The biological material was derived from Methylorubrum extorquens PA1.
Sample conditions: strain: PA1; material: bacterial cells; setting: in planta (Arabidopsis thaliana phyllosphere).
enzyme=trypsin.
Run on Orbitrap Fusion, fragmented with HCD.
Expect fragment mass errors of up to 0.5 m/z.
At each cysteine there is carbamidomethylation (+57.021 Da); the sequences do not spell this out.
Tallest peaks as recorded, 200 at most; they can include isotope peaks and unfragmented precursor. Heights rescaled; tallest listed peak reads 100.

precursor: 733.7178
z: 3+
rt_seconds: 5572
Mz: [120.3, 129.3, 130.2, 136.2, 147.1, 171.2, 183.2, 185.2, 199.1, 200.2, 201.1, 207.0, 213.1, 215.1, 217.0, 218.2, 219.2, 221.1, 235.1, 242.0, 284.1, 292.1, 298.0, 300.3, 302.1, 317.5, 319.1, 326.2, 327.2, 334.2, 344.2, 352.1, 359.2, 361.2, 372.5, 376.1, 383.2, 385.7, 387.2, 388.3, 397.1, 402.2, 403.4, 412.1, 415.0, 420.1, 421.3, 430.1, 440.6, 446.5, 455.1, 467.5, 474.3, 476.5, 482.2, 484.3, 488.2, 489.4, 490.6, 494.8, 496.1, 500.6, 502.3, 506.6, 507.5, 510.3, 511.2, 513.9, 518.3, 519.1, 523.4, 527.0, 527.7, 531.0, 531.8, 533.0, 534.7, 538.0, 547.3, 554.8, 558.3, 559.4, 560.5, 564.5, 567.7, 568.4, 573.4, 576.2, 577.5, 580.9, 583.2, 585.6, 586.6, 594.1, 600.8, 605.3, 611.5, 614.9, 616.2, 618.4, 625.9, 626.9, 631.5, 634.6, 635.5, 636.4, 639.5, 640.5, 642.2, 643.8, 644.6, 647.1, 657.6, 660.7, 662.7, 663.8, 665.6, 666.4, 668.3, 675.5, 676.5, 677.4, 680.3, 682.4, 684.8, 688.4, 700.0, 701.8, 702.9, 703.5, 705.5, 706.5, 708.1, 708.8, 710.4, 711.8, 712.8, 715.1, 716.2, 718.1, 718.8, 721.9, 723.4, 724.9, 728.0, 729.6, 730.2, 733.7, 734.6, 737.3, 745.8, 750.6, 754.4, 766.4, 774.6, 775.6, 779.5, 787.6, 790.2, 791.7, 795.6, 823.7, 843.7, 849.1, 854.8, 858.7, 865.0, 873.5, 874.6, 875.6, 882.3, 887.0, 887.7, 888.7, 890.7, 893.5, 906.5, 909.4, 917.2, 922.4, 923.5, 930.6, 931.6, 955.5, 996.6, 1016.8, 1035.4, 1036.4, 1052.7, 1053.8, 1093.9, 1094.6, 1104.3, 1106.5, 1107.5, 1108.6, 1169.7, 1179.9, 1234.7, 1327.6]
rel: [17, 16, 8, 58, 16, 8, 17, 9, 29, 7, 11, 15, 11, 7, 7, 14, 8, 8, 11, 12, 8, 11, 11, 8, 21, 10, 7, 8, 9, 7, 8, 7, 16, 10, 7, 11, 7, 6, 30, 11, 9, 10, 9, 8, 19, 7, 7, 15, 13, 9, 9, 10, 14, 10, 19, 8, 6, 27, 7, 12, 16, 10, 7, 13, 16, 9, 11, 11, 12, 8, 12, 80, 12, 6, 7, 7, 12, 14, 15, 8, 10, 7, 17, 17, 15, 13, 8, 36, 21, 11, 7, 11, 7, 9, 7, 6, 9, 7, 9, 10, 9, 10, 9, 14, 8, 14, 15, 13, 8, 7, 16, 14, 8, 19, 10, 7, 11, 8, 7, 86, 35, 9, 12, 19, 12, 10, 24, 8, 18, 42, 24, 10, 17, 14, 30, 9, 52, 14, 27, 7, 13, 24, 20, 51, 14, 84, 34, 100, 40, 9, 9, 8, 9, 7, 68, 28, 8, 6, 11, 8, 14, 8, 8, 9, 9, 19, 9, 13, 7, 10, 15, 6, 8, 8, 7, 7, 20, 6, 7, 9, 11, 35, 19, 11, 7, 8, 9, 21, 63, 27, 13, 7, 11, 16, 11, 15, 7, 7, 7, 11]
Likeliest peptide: YAGEFAAPDLAYGVVVSSAIAK - confident, 99%
PTMs: none
Chemical formula: C102H155N23O31
Mass error: +2.6 ppm
Cleavages seen: 16 of 21
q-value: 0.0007
Observed mass: 2198.132 Da
Order not fixed by the main ion series: Y1-A2, E4-F5, P8-D9, A19-I20
Matched peaks: 120.3: Imm-F; 136.2: Imm-Y; 147.1: y1; 217.0: b2-H2O; 218.2: y2; 235.1: b2; 292.1: b3; 402.2: y4; 489.4: y5; 490.6: y5 isotope; 568.4: b5; 576.2: y6; 583.2: y12++; 639.5: y13++ or b6; 675.5: y7; 676.5: y7 isotope; 710.4: b7; 774.6: y8; 775.6: y8 isotope; 873.5: y9; 874.6: y9 isotope; 922.4: b9; 930.6: y10; 931.6: y10 isotope; 1035.4: b10; 1106.5: b11; 1107.5: b11 isotope